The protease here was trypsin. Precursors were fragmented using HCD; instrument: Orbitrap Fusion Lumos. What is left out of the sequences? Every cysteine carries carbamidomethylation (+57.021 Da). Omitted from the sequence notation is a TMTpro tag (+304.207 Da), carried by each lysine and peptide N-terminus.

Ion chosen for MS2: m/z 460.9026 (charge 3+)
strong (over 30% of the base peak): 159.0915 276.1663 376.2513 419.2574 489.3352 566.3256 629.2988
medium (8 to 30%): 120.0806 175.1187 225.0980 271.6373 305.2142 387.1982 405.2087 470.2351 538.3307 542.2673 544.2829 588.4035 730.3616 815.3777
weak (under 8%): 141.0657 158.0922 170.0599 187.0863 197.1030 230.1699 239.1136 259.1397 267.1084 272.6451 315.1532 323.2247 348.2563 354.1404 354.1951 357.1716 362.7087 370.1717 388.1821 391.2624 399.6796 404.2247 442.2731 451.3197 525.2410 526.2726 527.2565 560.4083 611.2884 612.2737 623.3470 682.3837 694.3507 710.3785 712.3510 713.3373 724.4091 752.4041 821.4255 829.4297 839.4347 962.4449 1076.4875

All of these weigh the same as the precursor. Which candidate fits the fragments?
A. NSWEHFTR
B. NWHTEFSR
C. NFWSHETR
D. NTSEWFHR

The answer is C.

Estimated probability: 0.99
Marked peaks:
175.1187: y(1) +R
276.1663: y(2) +T
405.2087: y(3) +E
542.2673: y(4) +H
271.6373: y(4)^2+
629.2988: y(5) +S
315.1532: y(5)^2+
815.3777: y(6) +W
962.4449: y(7) +F
419.2574: b(1) +N
566.3256: b(2) +F
752.4041: b(3) +W
839.4347: b(4) +S
158.0922: y(1)-NH3
259.1397: y(2)-NH3
387.1982: y(3)-H2O
388.1821: y(3)-NH3
525.2410: y(4)-NH3
611.2884: y(5)-H2O
612.2737: y(5)-NH3
399.6796: y(6)-NH3^2+
821.4255: b(4)-H2O
391.2624: a(1)
538.3307: a(2)
724.4091: a(3)
197.1030: int SH-CO
225.0980: int SH
239.1136: int HE-CO
267.1084: int HE
354.1404: int SHE
120.0806: imm. F
159.0915: imm. W
305.2142: intact tag